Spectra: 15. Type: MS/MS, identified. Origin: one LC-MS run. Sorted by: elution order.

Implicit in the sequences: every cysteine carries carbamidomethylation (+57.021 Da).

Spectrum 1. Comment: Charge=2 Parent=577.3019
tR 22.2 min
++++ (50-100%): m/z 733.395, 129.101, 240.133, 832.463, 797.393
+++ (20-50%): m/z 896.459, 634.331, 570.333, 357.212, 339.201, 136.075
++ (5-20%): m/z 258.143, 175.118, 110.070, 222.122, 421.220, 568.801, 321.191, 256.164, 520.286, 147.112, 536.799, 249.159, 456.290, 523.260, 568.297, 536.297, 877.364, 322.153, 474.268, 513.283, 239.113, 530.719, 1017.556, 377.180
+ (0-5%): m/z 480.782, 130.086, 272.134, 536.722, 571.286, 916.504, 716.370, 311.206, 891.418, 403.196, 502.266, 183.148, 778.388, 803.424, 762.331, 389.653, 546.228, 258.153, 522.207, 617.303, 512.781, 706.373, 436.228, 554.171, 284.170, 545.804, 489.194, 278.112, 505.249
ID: EKVYNVVM(ox)R, secure
Precursor mass error: -6.0 ppm
Organism: Flavobacterium johnsoniae
Order taken from the database: none
Peaks accounted for: imm Y 136.075; y1 175.118; b2-H2O 240.133; b2 258.143; y2-CH4SO 258.153; int YN 278.112; y2 322.153; b3-H2O 339.201; b3 357.212; int VYN 377.180; y3 421.220; y4-CH4SO 456.290; y8-CH4SO++ 480.782; b4-H2O 502.266; y8++ 512.781; y4 520.286; precursor-H2O++ 568.297; y5-CH4SO 570.333; y5-NH3 617.303; y5 634.331; y6-CH4SO 733.395; y6 797.393; y7-CH4SO 832.463; y7 896.459

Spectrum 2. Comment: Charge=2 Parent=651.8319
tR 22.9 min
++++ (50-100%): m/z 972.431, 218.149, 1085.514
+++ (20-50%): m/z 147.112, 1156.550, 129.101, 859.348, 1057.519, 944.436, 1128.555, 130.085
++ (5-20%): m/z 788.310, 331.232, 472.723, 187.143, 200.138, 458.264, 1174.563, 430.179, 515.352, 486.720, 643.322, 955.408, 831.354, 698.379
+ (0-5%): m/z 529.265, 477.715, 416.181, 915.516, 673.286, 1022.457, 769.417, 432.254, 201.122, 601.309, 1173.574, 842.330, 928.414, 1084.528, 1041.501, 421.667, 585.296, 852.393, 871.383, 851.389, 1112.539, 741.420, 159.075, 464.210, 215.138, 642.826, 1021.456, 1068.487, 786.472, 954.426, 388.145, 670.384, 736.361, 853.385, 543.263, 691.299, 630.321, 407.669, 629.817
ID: TGNDERDALLAK, secure
Precursor mass error: -6.4 ppm
Organism: Flavobacterium johnsoniae
Order taken from the database: N3-D4
Peaks accounted for: y1-H2O 129.101; y1-NH3 130.085; y1 147.112; b2 159.075; y2-H2O 200.138; y2-NH3 201.122; y2 218.149; y3 331.232; b4 388.145; b8-NH3++ 421.667; b8++ 430.179; y8++ 458.264; b9-H2O++ 477.715; b9++ 486.720; y5 515.352; b10++ 543.263; y11++ 601.309; precursor-H2O++ 642.826; precursor-NH3++ 643.322; b6 673.286; y7 786.472; b7 788.310; a8 831.354; b8-NH3 842.330; b8 859.348; y8 915.516; a9 944.436; b9-H2O 954.426; b9-NH3 955.408; b9 972.431; a10 1057.519; b10-NH3 1068.487; b10 1085.514; a11 1128.555; b11 1156.550

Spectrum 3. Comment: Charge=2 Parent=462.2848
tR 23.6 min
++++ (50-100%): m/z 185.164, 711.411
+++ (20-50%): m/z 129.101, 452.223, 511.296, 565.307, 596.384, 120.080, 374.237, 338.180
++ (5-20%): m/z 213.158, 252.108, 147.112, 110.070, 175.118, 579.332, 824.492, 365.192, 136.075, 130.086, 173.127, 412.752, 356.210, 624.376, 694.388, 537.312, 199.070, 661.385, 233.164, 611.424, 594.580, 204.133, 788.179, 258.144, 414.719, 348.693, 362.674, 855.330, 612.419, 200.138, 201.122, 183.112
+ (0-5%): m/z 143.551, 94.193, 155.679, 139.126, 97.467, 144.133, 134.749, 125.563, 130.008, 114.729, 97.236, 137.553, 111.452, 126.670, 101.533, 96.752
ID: VISIHNIK, secure
Precursor mass error: -5.4 ppm
Organism: Flavobacterium johnsoniae
Order taken from the database: N6-I7
Peaks accounted for: imm H 110.070; y1-H2O 129.101; y1-NH3 130.086; y1 147.112; int IS-CO 173.127; int IS-H2O 183.112; a2 185.164; int IS 201.122; b2 213.158; int HN 252.108; int SIH 338.180; y6++ 356.210; int IHN 365.192; y3 374.237; y7++ 412.752; int SIHN 452.223; y4 511.296; y5 624.376; y6-NH3 694.388; y6 711.411; y7 824.492

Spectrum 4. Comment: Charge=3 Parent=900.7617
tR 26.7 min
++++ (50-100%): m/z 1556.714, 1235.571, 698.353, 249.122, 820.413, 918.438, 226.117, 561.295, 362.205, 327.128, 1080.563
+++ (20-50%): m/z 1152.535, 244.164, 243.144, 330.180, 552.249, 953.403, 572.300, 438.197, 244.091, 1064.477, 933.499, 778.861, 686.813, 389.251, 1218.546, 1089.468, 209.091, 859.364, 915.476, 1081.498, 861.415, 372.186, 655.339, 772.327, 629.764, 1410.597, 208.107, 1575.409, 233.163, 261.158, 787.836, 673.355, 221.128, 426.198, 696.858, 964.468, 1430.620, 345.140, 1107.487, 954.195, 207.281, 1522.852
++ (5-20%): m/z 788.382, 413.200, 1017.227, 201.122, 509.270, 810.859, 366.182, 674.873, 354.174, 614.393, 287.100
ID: KNETVTFLFPSHM(ox)AYGYHGDNKK, secure
Precursor mass error: -6.3 ppm
Organism: Flavobacterium johnsoniae
Order taken from the database: K1-N2, T4-V5, T6-F7, P10-M13, G19-D20, N21-K23
Peaks accounted for: b2-NH3 226.117; b2 243.144; int NET-H2O 327.128; int NET 345.140; b3-H2O 354.174; int TFL 362.205; b3 372.186; y3 389.251; int TFLF 509.270; y5 561.295; b5 572.300; b6-H2O 655.339; y6 698.353; y14-CH4SO++ 778.861; y14++ 810.859; b7 820.413; y7 861.415; y8 918.438; b8 933.499; y9-NH3 1064.477; b9 1080.563; y9 1081.498; y10 1152.535; y11-CH4SO 1235.571; y14-CH4SO 1556.714

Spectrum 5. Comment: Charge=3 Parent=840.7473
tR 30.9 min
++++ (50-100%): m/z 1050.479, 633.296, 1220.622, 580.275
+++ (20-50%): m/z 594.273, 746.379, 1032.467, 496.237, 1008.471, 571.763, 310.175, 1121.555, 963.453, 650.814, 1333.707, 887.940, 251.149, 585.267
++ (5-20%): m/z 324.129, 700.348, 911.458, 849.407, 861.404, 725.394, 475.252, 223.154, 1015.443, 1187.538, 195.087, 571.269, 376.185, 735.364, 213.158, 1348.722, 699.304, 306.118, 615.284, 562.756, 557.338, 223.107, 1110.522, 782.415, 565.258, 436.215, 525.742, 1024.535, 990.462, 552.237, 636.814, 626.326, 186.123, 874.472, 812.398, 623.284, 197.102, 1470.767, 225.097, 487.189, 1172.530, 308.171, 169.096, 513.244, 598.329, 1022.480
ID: KGSYEGLNNSHIVIFDIHGEYK, secure
Precursor mass error: -9.7 ppm
Organism: Flavobacterium johnsoniae
Order taken from the database: K1-G2, S3-Y4, G6-L7, G19-E20, Y21-K22
Peaks accounted for: b2-NH3 169.096; b2 186.123; int HG 195.087; int SH-CO 197.102; int IV 213.158; int HI-CO 223.154; int SH 225.097; int HI 251.149; int HGE-H2O 306.118; int IHG 308.171; y2 310.175; int HGE 324.129; int IFD 376.185; b4 436.215; int VIFD 475.252; int HGEY 487.189; y4 496.237; int FDIH 513.244; b10++ 525.742; b5 565.258; b11-H2O++ 585.267; b11++ 594.273; y5-H2O 615.284; y5 633.296; b12++ 650.814; b13++ 700.348; b7 735.364; y6 746.379; b8 849.407; y7 861.404; b16++ 887.940; b9 963.453; y8-H2O 990.462; y8 1008.471; a10 1022.480; b10-H2O 1032.467; b10 1050.479; y9 1121.555; b11 1187.538; y10 1220.622; y11 1333.707; y12 1470.767

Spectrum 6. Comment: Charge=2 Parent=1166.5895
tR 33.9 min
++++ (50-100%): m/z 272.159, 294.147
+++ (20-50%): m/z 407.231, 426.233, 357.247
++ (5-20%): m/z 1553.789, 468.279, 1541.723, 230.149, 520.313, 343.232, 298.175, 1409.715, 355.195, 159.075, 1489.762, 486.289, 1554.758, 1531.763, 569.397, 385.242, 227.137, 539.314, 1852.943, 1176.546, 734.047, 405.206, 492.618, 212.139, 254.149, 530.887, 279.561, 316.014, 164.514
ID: TGLITASASGEM(ox)GHEQLLLIM(ox)K, probable
Precursor mass error: -7.3 ppm
Organism: Flavobacterium johnsoniae
Order taken from the database: T1-G2, A6-L18, M21-K22
Peaks accounted for: b2 159.075; y2-CH4SO 230.149; b3-H2O 254.149; b3 272.159; y2 294.147; y3-CH4SO 343.232; a4 357.247; b4 385.242; y3 407.231; b5-H2O 468.279; b5 486.289; y4 520.313; b6-H2O 539.314; y5-CH4SO 569.397; y14-CH4SO 1553.789

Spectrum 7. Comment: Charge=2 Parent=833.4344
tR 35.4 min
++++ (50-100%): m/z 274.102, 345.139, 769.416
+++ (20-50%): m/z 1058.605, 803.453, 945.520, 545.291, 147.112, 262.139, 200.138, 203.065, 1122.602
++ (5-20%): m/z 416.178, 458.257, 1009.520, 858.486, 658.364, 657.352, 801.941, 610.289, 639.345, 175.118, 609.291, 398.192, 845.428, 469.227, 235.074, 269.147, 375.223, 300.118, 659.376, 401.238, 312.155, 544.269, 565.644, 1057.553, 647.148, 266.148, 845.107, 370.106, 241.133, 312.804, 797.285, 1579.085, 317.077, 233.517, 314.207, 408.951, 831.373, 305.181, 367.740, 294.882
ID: SDAAAKLSTVISM(ox)IDK, secure
Precursor mass error: -6.7 ppm
Organism: Flavobacterium johnsoniae
Order taken from the database: S1-D2, S8-T9, V10-I11, S12-M13
Peaks accounted for: y1 147.112; b2 203.065; y2 262.139; b3 274.102; int TVI 314.207; b4 345.139; y3 375.223; int LSTV 401.238; b5 416.178; y4-CH4SO 458.257; b6 544.269; y5-CH4SO 545.291; y5 609.291; b7-H2O 639.345; b7 657.352; b9 845.428; y8-CH4SO 858.486; y9-CH4SO 945.520; y9 1009.520; y10-CH4SO 1058.605; y10 1122.602

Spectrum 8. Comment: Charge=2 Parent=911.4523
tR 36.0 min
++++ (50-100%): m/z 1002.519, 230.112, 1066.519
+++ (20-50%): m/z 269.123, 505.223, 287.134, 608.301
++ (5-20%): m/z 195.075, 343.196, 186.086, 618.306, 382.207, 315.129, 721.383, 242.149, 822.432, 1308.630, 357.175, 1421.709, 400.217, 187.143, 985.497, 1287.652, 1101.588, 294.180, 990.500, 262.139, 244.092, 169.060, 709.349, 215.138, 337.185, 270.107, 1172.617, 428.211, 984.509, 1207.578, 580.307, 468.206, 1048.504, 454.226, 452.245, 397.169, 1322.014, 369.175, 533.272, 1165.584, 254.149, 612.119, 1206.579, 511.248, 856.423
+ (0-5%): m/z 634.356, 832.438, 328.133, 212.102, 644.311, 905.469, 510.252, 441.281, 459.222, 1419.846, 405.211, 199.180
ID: TQLQDAVPM(ox)TLGQEFK, secure
Precursor mass error: -4.3 ppm
Organism: Flavobacterium johnsoniae
Order taken from the database: T1-Q2, Q4-A6, P8-M9, G12-E14, F15-K16
Peaks accounted for: b2-H2O 212.102; b2 230.112; y2 294.180; int QDA 315.129; b3 343.196; int LQD 357.175; int TLGQ 400.217; y3-H2O 405.211; int LQDA 428.211; b4-NH3 454.226; int PM(ox)TL 459.222; y4-H2O 533.272; y5 608.301; y6 721.383; y7 822.432; y8-CH4SO 905.469; y9-CH4SO 1002.519; y9-H2O 1048.504; y9 1066.519; y10-CH4SO 1101.588; y10 1165.584; y11-CH4SO 1172.617; y12-CH4SO 1287.652

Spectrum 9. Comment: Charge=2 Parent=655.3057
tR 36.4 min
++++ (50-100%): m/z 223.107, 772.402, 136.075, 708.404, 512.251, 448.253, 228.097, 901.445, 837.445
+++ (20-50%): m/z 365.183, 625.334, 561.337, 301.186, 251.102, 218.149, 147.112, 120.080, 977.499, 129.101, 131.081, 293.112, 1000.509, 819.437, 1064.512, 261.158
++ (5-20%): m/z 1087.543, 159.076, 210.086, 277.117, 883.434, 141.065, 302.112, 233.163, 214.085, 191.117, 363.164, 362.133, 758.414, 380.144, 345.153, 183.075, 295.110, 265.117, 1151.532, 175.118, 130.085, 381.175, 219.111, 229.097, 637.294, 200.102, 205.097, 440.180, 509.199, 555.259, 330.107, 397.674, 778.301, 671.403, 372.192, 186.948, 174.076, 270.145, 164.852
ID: GTSYEFLFM(ox)AK, secure
Precursor mass error: -7.0 ppm
Organism: Flavobacterium johnsoniae
Order taken from the database: G1-T2
Peaks accounted for: imm F 120.080; y1-H2O 129.101; y1-NH3 130.085; a2 131.081; imm Y 136.075; b2-H2O 141.065; y1 147.112; b2 159.076; y2 218.149; int SY-CO 223.107; b3-H2O 228.097; int FL-CO 233.163; int SY 251.102; int FL 261.158; int YE-CO 265.117; int EF 277.117; int YE 293.112; int FM(ox) 295.110; y3-CH4SO 301.186; int SYE-H2O 362.133; y3 365.183; int SYE 380.144; int YEF 440.180; y4-CH4SO 448.253; y4 512.251; int FLFM(ox) 555.259; y5-CH4SO 561.337; y5 625.334; y6-CH4SO 708.404; y6 772.402; y7-CH4SO 837.445; y7-H2O 883.434; y7 901.445; y8-CH4SO 1000.509; y8 1064.512; y9-CH4SO 1087.543; y9 1151.532

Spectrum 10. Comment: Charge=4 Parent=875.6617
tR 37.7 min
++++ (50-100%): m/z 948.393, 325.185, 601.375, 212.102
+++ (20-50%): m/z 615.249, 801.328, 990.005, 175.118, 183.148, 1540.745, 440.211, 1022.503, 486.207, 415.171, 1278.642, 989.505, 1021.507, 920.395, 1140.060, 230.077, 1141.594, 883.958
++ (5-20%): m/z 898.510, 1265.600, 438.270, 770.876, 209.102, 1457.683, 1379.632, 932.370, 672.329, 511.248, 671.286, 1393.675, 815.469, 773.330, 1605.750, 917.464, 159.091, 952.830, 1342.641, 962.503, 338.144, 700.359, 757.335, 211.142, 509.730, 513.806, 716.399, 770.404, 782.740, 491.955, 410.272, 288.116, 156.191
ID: NYHAEWFPINDAPNLIFDHNEM(ox)VDNAIKR, probable
Precursor mass error: -6.8 ppm
Organism: Flavobacterium johnsoniae
Order taken from the database: N1-H3, P8-A12, P13-F17, H19-E21, N25-K28
Peaks accounted for: imm W 159.091; y1 175.118; int PIN 325.185; int HAE 338.144; b3 415.171; int PNLI 438.270; int PIND 440.211; b4 486.207; int PINDA 511.248; y5 601.375; b5 615.249; int PNLIFD 700.359; y6 716.399; a6 773.330; b6 801.328; y7 815.469; y8-CH4SO 898.510; a7 920.395; b7 948.393; y8 962.503; y17-CH4SO++ 989.505; y17-CH4SO++ iso1 990.005; y17++ 1021.507; y10-CH4SO 1141.594; y11-CH4SO 1278.642; y11 1342.641; y12-CH4SO 1393.675; y12 1457.683; y13-CH4SO 1540.745

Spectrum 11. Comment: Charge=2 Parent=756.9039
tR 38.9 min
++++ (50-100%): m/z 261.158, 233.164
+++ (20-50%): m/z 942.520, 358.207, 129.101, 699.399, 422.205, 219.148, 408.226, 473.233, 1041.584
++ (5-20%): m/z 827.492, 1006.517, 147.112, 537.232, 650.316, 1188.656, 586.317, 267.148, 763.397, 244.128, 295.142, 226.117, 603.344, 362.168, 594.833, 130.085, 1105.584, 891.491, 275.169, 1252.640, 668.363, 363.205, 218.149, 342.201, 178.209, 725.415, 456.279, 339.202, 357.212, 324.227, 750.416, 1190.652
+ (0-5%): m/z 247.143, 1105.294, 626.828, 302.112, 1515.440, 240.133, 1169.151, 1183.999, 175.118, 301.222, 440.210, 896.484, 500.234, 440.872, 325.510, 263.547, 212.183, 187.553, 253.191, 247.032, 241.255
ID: LFFVDKLIDM(ox)GAK, secure
Precursor mass error: -8.3 ppm
Organism: Flavobacterium johnsoniae
Order taken from the database: L1-F2
Peaks accounted for: y1-H2O 129.101; y1-NH3 130.085; y1 147.112; y2 218.149; int FV-CO 219.148; a2 233.164; int DK 244.128; int FV 247.143; b2 261.158; int FF-CO 267.148; y3 275.169; int FF 295.142; int LID 342.201; int DKL 357.212; y4-CH4SO 358.207; int FVD 362.168; b3 408.226; y4 422.205; int VDKL 456.279; y5-CH4SO 473.233; y5 537.232; y6-CH4SO 586.317; y11-CH4SO++ 594.833; y11++ 626.828; y6 650.316; y7-CH4SO 699.399; b6 750.416; y7 763.397; y8-CH4SO 827.492; y8 891.491; y9-CH4SO 942.520; y9 1006.517; y10-CH4SO 1041.584; y10 1105.584; y11-CH4SO 1188.656

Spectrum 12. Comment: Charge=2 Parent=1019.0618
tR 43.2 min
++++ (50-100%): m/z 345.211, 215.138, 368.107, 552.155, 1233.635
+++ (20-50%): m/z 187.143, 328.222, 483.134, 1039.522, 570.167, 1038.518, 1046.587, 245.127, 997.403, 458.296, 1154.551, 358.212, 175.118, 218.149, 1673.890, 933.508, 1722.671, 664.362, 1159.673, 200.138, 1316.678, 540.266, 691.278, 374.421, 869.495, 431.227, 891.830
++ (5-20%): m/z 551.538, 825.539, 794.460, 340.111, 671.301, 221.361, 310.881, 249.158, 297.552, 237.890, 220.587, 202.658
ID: TIIYATSQLISAAM(ox)VLPTK, probable
Precursor mass error: -6.7 ppm
Organism: Flavobacterium johnsoniae
Order taken from the database: T1-I2, Y4-Q8, S11-V15, P17-K19
Peaks accounted for: a2 187.143; b2 215.138; b3 328.222; y3 345.211; int AM(ox)VL 431.227; y4 458.296; y9 933.508; y10 1046.587; y11 1159.673

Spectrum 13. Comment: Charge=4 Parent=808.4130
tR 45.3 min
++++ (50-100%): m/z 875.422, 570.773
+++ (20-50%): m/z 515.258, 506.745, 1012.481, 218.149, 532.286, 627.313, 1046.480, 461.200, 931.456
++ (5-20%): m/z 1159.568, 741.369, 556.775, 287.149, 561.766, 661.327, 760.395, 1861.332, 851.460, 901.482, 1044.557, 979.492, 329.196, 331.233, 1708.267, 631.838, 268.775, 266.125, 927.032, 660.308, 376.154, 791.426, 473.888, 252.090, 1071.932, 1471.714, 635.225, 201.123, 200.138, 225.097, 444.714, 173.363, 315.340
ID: FRLDEVDHQILDM(ox)LIDNTRVPFTDIAK, probable
Precursor mass error: -6.6 ppm
Organism: Flavobacterium johnsoniae
Order taken from the database: F1-D4, L11-D12, M13-V20, P21-D24, A26-K27
Peaks accounted for: y2-H2O 200.138; y2-NH3 201.123; y2 218.149; int HQ 266.125; b2-NH3 287.149; y3 331.233; int LDM(ox) 376.154; int PFTD 461.200; b8++ 506.745; b4-NH3 515.258; b4 532.286; b9-H2O++ 561.766; b9++ 570.773; b10++ 627.313; b5 661.327; b12++ 741.369; b6 760.395; y7 791.426; b7 875.422; b8 1012.481

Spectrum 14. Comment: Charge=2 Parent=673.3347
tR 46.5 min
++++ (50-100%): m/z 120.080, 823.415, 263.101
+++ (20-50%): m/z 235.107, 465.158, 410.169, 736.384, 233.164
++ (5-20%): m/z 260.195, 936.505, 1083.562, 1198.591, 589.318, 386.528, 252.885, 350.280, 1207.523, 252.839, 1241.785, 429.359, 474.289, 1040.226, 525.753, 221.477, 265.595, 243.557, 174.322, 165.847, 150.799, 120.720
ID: FDFISFDDVLK, secure
Precursor mass error: -4.0 ppm
Organism: Flavobacterium johnsoniae
Order taken from the database: D8-V9, L10-K11
Peaks accounted for: imm F 120.080; a2 235.107; y2 260.195; b2 263.101; b3 410.169; int SFDD 465.158; y4 474.289; y5 589.318; y6 736.384; y7 823.415; y8 936.505; y9 1083.562; y10 1198.591

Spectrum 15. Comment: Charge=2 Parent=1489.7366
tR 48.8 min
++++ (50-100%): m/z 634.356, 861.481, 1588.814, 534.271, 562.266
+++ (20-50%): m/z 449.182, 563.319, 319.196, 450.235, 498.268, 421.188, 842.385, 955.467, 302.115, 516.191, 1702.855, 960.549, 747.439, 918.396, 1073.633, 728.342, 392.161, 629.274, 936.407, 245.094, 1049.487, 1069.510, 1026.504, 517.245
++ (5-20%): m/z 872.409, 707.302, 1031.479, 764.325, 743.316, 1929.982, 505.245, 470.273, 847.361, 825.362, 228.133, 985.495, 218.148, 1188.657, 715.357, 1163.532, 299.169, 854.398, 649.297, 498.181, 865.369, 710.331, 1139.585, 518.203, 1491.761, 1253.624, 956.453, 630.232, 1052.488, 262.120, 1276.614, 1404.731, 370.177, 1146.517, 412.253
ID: GPM(ox)FLSDTAININPSSEDLVNIALMTAK, secure
Precursor mass error: -6.4 ppm
Order taken from the database: G1-M3, S16-E17, A27-K28
Peaks accounted for: y2 218.148; int IN 228.133; int PM(ox) 245.094; int AIN 299.169; b3 302.115; y3 319.196; int PM(ox)F 392.161; int AINI 412.253; a4 421.188; b4 449.182; y4 450.235; b5-CH4SO 498.268; int PM(ox)FL 505.245; int PSSED 516.191; a5 534.271; b5 562.266; y5 563.319; int PSSEDL 629.274; y6 634.356; b6 649.297; int PM(ox)FLSD 707.302; y7 747.439; b7 764.325; b8-H2O 847.361; y8 861.481; b8 865.369; b9-CH4SO 872.409; b9-H2O 918.396; b9 936.407; y9 960.549; b10-CH4SO 985.495; b10-H2O 1031.479; b10 1049.487; y10 1073.633; b11-NH3 1146.517; b11 1163.532; y11 1188.657; b12 1276.614; y13 1404.731; y14 1491.761; y15 1588.814; y16 1702.855; y18 1929.982

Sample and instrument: The material is from Flavobacterium johnsoniae UW101. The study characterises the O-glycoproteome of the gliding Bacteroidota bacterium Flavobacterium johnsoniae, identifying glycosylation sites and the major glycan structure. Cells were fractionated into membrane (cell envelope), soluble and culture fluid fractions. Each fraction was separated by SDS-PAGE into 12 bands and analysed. Sample details: strain: UW101; material: soluble fraction; extract: SDS-PAGE gel bands, trypsin digest. Proteolysis was carried out with trypsin. Mass spectrometer: Orbitrap Fusion Lumos.